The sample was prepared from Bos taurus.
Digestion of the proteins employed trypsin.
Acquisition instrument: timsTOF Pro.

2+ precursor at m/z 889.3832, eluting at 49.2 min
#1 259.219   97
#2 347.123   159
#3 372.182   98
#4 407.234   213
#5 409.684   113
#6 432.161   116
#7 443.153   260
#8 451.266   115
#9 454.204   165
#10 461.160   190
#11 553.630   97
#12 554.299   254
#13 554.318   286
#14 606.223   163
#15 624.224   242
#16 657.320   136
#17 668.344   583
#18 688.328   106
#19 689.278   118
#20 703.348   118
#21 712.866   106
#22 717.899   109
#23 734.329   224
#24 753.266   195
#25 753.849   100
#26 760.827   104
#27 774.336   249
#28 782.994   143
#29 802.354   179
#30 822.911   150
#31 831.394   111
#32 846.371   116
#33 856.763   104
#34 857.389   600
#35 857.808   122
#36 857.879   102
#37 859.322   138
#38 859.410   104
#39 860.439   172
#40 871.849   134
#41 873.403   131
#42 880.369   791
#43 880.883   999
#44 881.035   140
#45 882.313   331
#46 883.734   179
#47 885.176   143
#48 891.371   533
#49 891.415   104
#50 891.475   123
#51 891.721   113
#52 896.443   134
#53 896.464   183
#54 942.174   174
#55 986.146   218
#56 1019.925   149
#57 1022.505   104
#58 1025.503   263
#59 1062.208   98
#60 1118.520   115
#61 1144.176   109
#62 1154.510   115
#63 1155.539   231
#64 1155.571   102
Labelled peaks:
- b4, 347.123
- y3, 407.234
- b6-18, 443.153
- b6, 461.160
- y4, 554.299
- b7-18, 606.223
- b7, 624.224
- y5, 668.344
- b8, 753.266
- y14^2, 802.354
- precursor-64^2, 857.389
- precursor-18^2, 880.369
- precursor-17^2, 880.883
- b9, 882.313
- y7, 896.464
- y8, 1025.503
Peptide: SSGDGGYEEDINFLM[Oxidation]K, almost certain
PTMs: oxidation on M15
Formula: C75H112N18O30S
Monoisotopic mass: 1776.7512 Da
Precursor error: +0.3 ppm
Protein: Angiotensin-converting enzyme (ACE, P12820)
Species: Bos taurus
Cleavage: one end was not made by the enzyme